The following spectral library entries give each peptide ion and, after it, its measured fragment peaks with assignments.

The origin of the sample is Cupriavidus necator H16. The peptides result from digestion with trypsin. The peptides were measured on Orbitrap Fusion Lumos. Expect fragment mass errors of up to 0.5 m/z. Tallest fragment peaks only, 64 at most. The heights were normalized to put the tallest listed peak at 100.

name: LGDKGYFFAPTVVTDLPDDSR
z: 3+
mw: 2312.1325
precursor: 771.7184
masses: [170.97, 228.08, 244.07, 261.97, 280.03, 295.15, 298.12, 351.65, 369.14, 442.11, 479.71, 480.17, 494.99, 500.20, 504.39, 533.81, 583.54, 589.16, 589.67, 590.13, 594.75, 595.37, 599.40, 600.65, 601.69, 606.59, 616.39, 619.46, 626.44, 633.90, 647.76, 649.19, 653.66, 666.46, 668.03, 673.88, 679.80, 687.54, 696.84, 698.37, 702.22, 736.12, 746.60, 750.45, 754.16, 781.21, 783.20, 817.27, 901.40, 918.31, 919.23, 928.35, 999.38, 1000.34, 1017.31, 1018.28, 1025.37, 1044.32, 1116.43, 1179.29, 1218.70, 1296.53, 1314.58, 1315.74]
heights: [20, 13, 20, 39, 15, 16, 20, 14, 18, 13, 13, 16, 17, 16, 14, 19, 18, 100, 16, 29, 16, 23, 20, 14, 23, 19, 15, 31, 14, 13, 16, 15, 15, 16, 14, 17, 14, 19, 17, 13, 23, 15, 18, 18, 13, 21, 23, 31, 30, 60, 32, 26, 74, 18, 45, 22, 13, 13, 14, 32, 14, 14, 13, 17]
assignment: ["b2+", null, "y2-H2O+", "y2+", null, "y5++", null, "y6++", null, null, null, null, null, "b9++", null, null, null, "y5+", null, null, null, null, "b11++", null, null, null, null, null, null, null, null, null, null, null, null, null, null, null, null, "b13++", "y6+", null, null, null, null, "b7+", null, "y7+", null, "y8+", "y8+ isotope", "b8+", "b9+", null, "y9+", "y9+ isotope", null, null, "y10+", null, null, "b12+", "y12+", null]
Posterior probability: 99%

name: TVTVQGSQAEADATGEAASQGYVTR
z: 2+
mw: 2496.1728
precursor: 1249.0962
masses: [241.95, 275.98, 285.07, 329.13, 329.94, 368.12, 375.05, 396.14, 398.99, 401.25, 426.17, 468.95, 500.15, 514.98, 538.14, 539.12, 542.10, 561.30, 598.69, 601.08, 638.25, 655.16, 659.05, 698.57, 699.28, 704.15, 747.08, 810.28, 832.32, 899.71, 902.42, 940.24, 952.47, 953.65, 987.86, 1001.25, 1008.52, 1014.17, 1048.24, 1060.10, 1081.37, 1108.63, 1129.59, 1138.26, 1138.72, 1139.71, 1216.48, 1231.13, 1239.04, 1239.47, 1240.42, 1310.29, 1351.41, 1398.13, 1416.75, 1427.08, 1435.43, 1609.35, 1626.64, 1696.69, 1876.32, 1893.48, 1911.80, 1968.69]
heights: [46, 50, 32, 42, 36, 19, 64, 19, 22, 52, 32, 20, 21, 21, 26, 27, 21, 21, 24, 19, 23, 43, 51, 19, 41, 34, 41, 43, 32, 23, 31, 32, 21, 26, 83, 26, 23, 36, 19, 33, 31, 24, 25, 55, 26, 51, 48, 23, 22, 100, 38, 54, 47, 36, 41, 21, 24, 20, 62, 55, 40, 25, 32, 23]
assignment: [null, "y2+", null, null, null, null, "y3+", null, null, "b4+", null, null, null, null, "y4+", null, null, null, null, null, null, "b7-H2O+", null, null, null, null, null, "y7+", null, null, null, null, "y9+", null, null, "b10+", null, null, null, null, "y10+", null, null, "y11+", null, null, null, null, null, "y12+", null, "y13+", null, null, "b15+", null, null, null, null, "y17+", null, null, "y19+", "y20+"]
Posterior probability: 99%